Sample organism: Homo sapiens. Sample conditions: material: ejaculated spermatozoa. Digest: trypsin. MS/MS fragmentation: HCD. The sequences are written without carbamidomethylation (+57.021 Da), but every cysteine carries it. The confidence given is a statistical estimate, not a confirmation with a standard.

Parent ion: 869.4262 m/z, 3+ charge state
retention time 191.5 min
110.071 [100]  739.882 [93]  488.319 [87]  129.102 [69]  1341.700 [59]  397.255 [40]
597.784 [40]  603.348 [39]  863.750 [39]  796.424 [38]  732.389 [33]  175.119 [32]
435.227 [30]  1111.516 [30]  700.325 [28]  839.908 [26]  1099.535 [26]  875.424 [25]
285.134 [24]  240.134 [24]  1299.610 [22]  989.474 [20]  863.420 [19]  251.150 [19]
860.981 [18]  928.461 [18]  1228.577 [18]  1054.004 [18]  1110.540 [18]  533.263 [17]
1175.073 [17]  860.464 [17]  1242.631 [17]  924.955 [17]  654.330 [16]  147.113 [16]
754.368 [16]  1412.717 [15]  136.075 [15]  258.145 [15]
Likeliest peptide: KEELEEVAHELAETEHEN(deam)TVLR, 99%
Modifications: deamidation on N18 | Molecular formula: C110H176N30O43 | Precursor error: +2.3 ppm | Bonds covered: 17 of 21 | Species: Homo sapiens | Measured neutral mass: 2605.257 Da | Residues whose order the peaks leave open: K1-E2, T14-E15, T19-L21
Assignments: 110.071: imm H; 175.119: y1; 240.134: b2-18; 258.145: b2; 435.227: y7^2; 488.319: y4; 533.263: b9^2; 597.784: b10^2; 603.348: y5; 654.330: b11^2; 732.389: y6; 754.368: b13^2; 839.908: y14^2; 863.420: precursor-18^3; 863.750: precursor-17^3; 875.424: y15^2; 924.955: y16^2; 928.461: b8; 989.474: y17^2; 1054.004: y18^2; 1099.535: y9; 1110.540: y19^2; 1175.073: y20^2; 1228.577: y10; 1299.610: y11